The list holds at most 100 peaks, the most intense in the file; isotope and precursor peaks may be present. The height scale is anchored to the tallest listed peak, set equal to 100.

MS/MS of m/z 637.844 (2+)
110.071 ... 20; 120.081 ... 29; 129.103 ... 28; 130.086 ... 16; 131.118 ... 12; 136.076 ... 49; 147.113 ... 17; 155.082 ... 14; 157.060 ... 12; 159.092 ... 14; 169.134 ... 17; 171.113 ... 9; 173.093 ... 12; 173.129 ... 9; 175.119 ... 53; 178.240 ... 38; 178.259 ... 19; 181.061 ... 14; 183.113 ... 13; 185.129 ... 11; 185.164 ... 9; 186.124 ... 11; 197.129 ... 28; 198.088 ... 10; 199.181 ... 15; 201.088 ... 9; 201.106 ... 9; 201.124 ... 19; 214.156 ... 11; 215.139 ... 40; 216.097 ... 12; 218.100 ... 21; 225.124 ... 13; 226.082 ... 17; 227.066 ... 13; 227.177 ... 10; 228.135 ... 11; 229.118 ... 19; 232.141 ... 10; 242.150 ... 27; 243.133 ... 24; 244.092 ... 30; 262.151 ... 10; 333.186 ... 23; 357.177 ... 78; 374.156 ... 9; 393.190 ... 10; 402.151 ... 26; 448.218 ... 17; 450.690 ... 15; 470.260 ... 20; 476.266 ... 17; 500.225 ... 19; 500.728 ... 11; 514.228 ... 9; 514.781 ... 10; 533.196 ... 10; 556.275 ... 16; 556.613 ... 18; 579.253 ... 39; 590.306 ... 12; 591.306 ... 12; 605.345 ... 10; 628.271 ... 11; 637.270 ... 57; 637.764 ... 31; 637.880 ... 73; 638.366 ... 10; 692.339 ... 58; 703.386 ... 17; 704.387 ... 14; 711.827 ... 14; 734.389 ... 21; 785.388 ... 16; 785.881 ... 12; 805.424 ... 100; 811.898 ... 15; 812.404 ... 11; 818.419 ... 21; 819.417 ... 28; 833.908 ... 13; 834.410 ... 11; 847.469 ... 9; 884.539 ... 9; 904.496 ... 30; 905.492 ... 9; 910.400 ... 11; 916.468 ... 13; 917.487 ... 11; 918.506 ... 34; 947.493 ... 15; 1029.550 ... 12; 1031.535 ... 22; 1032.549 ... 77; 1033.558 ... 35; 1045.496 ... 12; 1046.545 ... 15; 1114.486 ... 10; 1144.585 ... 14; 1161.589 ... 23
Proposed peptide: IDQILIMDASR, 0.99
Elemental formula: C54H95N15O18S
Bonds covered: 10 of 10
Observed mass: 1273.673 Da
Peak identities:
805.424 y7
357.177 b3
692.339 y6
175.119 y1
579.253 y5
918.506 y8
1161.589 y10
333.186 y3
470.260 b4
229.118 b2
201.124 a2
448.218 y4
262.151 y2
514.781 y9-H2O²⁺
Probably mixed in: LQGAGLEVIMSR, charge 2, m/z 637.35; its peaks: b2 242.150, y3 393.190, y5 605.345, y6 734.389, y7 847.469, y8 904.496, y10 1032.549

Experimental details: Sample species: Moorella thermoacetica ATCC 39073. Sample details: strain: ATCC 39073. Digest: trypsin. Which instrument and fragmentation? Orbitrap Fusion Lumos and HCD.